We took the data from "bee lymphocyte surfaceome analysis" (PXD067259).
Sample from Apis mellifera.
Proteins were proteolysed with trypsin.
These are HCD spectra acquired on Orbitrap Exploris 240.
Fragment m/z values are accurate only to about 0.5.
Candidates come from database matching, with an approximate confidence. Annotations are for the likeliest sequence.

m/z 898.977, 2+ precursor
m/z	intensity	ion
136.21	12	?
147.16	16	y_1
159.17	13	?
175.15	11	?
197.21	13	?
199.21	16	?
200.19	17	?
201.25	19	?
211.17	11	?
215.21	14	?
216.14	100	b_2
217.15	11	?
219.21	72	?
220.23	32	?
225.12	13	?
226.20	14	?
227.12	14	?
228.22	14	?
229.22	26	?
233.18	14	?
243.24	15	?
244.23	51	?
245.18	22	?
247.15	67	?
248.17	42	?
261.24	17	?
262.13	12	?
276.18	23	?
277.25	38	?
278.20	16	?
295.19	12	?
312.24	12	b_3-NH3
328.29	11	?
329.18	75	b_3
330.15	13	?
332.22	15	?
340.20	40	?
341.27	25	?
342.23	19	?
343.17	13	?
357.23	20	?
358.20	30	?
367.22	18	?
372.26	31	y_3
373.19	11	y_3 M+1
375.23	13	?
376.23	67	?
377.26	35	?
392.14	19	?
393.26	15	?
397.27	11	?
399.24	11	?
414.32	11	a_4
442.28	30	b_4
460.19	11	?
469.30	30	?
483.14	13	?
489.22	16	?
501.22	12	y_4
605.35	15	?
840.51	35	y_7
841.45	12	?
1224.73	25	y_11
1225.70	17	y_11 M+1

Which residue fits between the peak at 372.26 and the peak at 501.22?
The separation is 128.96, consistent with glutamate (E) at residue mass 129.04.

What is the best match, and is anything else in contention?
TNIIMPSTVPLEEPQK - 85%; alternatively TNIIMPSTVPLEEQPK - 15%